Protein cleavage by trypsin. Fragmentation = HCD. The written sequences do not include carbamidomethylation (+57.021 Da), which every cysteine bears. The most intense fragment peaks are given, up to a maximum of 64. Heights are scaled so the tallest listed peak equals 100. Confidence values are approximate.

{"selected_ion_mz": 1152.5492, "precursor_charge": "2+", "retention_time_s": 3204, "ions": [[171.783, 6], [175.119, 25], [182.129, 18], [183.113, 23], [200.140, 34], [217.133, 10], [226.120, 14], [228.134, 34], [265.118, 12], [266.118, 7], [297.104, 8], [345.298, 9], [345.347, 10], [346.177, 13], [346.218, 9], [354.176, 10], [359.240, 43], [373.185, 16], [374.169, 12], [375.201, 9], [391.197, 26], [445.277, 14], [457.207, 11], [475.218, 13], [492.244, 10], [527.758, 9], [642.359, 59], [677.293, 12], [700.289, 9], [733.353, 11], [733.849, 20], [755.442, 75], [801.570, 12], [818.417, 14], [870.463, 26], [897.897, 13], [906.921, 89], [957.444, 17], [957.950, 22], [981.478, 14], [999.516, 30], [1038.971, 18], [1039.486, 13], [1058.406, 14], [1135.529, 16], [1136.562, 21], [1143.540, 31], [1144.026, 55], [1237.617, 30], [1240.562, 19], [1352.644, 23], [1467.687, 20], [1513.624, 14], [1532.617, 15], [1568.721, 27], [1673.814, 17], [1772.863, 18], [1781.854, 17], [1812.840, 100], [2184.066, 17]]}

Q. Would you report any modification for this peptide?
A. None.

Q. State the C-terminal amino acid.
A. It is arginine (R).

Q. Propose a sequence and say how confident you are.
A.
1. QVYTPFTDDTHEDLPADIAR, probability 99%

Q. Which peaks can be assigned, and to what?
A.
175.119: y1 +R
359.240: y3 +IA
642.359: y6 +PAD
755.442: y7 +L
870.463: y8 +D
999.516: y9 +E
1136.562: y10 +H
1237.617: y11 +T
1352.644: y12 +D
1467.687: y13 +D
1568.721: y14 +T
1812.840: y16 +PF
906.921: y16 2+
957.444: y17 2+ +T
1038.971: y18 2+ +Y
228.134: b2 +QV
391.197: b3 +Y
492.244: b4 +T
373.185: b3-H2O
374.169: b3-NH3
475.218: b4-NH3
1532.617: b13-NH3
200.140: a2
1143.540: prec-H2O 2+
1144.026: prec-NH3 2+
265.118: int(YT)
346.177: int(TPF)
957.950: y17 2+ isotope

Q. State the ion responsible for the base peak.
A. m/z 1812.840 is labelled y16, which refers to the last 16 residues (PFTDDTHEDLPADIAR), charge 1+.

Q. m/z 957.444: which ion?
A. You are looking at y17 2+ at m/z 957.444, which corresponds to the last 17 residues (TPFTDDTHEDLPADIAR), charge 2+.

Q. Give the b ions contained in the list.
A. b2, b3 and b4.